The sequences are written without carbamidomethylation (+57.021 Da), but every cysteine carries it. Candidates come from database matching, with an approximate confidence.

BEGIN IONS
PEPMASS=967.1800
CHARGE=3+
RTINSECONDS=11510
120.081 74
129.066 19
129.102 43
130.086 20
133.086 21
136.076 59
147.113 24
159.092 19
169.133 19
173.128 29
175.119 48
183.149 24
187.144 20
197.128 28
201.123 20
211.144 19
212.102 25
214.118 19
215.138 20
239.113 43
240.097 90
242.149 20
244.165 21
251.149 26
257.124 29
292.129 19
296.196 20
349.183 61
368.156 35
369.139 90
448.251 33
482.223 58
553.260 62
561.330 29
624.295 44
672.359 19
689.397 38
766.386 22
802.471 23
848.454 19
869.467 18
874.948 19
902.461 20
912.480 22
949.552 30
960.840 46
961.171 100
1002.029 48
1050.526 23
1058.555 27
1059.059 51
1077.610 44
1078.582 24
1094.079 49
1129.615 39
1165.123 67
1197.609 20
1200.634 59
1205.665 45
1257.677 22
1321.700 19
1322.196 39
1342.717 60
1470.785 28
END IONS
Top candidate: QQELAAAALYQQLQHQQFLQLVSSR with an M+1 precursor
Match confidence: strong, 90%
Modifications: none
Calculated mass: 2897.5148 Da
Intensity explained: 74%
Backbone bonds with an ion: 18 of 24
From protein: GRB10-interacting GYF protein 1 (GIGYF1, O75420)
Protein positions: 554-578
Order taken from the database: E3-L4, Y10-L13
Ions assigned: 961.171 -> precursor-NH3+++, 240.097 -> b2-NH3, 369.139 -> b3-NH3, 120.081 -> imm F, 1165.123 -> y20++, 553.260 -> b5-NH3, 349.183 -> y3, 1342.717 -> y11, 1200.634 -> y21++, 136.076 -> imm Y, 482.223 -> b4-NH3, 1059.059 -> y17++ M+1, 1094.079 -> y18++, 175.119 -> y1, 1002.029 -> y16++, 960.840 -> precursor-H2O+++, 1205.665 -> y10, 1077.610 -> y9, 624.295 -> b6-NH3, 239.113 -> b2-H2O, 1322.196 -> y23++ M+1, 1129.615 -> y19++, 689.397 -> y6, 368.156 -> b3-H2O, 448.251 -> y4, 949.552 -> y8, 257.124 -> b2, 561.330 -> y5, 1470.785 -> y12, 1058.555 -> y17++, 802.471 -> y7, 766.386 -> b8-NH3, 242.149 -> internal QL, 902.461 -> b16-H2O++, 214.118 -> internal AAA, 1321.700 -> y23++, 672.359 -> y6-NH3, 292.129 -> internal YQ

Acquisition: Sample organism: Homo sapiens. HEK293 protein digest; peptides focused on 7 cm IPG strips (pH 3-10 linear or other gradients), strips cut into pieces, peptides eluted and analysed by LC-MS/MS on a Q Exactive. The sample: run type: fraction series; strain: HEK293; material: cells; dose: 250 µg peptide; fraction: 06. Proteins were proteolysed with trypsin. MS2 fragmentation method: HCD.